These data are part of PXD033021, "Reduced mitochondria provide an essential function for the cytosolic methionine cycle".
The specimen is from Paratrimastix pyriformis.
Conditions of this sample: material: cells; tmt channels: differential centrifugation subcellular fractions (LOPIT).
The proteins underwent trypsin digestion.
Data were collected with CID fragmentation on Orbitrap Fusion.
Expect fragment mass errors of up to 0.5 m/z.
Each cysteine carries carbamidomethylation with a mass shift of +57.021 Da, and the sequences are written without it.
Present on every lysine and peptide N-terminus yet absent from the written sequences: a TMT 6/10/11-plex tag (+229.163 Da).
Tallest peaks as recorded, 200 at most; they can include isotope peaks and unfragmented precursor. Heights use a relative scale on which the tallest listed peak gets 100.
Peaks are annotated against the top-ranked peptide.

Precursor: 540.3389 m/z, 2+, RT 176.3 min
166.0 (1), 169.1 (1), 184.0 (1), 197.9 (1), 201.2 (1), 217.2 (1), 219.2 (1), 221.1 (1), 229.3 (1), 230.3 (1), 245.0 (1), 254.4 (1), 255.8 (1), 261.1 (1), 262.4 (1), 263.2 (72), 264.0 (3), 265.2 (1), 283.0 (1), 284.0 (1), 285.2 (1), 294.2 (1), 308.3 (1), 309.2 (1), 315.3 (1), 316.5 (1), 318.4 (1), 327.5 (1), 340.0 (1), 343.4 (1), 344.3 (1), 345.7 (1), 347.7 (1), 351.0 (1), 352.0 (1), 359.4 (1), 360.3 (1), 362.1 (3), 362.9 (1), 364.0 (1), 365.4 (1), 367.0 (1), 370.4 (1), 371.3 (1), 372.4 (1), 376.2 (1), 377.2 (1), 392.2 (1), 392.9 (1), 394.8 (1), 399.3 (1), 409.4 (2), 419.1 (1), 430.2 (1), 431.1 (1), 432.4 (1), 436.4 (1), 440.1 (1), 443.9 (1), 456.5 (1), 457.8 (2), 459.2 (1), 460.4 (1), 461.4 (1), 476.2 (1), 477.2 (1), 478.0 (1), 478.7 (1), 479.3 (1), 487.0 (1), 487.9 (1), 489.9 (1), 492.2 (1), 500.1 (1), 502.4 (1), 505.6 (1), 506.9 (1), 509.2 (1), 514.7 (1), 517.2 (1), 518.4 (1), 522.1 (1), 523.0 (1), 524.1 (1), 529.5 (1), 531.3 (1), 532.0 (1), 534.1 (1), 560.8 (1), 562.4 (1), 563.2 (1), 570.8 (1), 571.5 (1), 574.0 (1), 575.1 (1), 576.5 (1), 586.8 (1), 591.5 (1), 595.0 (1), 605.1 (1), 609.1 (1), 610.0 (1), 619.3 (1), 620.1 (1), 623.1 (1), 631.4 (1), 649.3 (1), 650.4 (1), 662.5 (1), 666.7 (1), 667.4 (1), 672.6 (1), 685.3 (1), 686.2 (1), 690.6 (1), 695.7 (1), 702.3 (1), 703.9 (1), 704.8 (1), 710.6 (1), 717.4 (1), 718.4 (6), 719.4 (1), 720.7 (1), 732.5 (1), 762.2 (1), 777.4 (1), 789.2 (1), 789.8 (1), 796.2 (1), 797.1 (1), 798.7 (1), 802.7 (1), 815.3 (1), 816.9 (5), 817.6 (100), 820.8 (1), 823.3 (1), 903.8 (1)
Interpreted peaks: y_2 (263.2); y_3 (362.1); b_4 (718.4); b_5 (817.6); b_4 M+1 (719.4)
Assignment: LLYVVPF
Confidence: 0.98
Also possible: none found
Formula: C53[13C]4H87N8[15N]O11; Calculated mass: 1078.6630 Da; Precursor error: +0.3 ppm; Cleavages seen: 2 of 6; Protein match: CCR4-NOT transcription complex subunit 1 (PAPYR_2662, A0ABQ8UNT2); Location: 1360-1366; Order taken from the database: L1-V4, P6-F7